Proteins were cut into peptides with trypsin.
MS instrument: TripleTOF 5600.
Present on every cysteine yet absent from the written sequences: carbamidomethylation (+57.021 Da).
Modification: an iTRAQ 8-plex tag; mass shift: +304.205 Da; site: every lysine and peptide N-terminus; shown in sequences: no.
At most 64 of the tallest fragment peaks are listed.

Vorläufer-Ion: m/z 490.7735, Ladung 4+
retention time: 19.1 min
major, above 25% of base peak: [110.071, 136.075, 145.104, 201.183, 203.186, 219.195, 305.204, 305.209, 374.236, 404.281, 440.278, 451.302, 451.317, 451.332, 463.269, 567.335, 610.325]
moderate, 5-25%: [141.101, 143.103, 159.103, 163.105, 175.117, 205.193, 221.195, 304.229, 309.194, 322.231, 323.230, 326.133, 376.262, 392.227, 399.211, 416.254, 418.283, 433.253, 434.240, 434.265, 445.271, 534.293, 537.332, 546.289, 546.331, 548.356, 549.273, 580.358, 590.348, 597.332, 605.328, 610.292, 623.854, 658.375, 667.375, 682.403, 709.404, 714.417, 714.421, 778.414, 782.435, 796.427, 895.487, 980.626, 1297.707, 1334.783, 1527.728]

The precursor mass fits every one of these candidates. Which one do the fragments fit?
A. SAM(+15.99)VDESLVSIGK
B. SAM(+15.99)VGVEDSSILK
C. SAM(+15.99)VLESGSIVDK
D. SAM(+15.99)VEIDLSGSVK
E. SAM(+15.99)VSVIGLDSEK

E, SAM(+15.99)VSVIGLDSEK. Match counts for b and y ions: 5 for A, 4 for B, 5 for C, 4 for D and 9 for E.

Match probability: 99%
Fragment matches:
463.269	b2
451.317	y1
610.325	b3
305.209	whole tag
445.271	b2-H2O
667.375	y3
778.414	b5-H2O
580.358	y2
796.427	b5
782.435	y4
709.404	b4
895.487	b6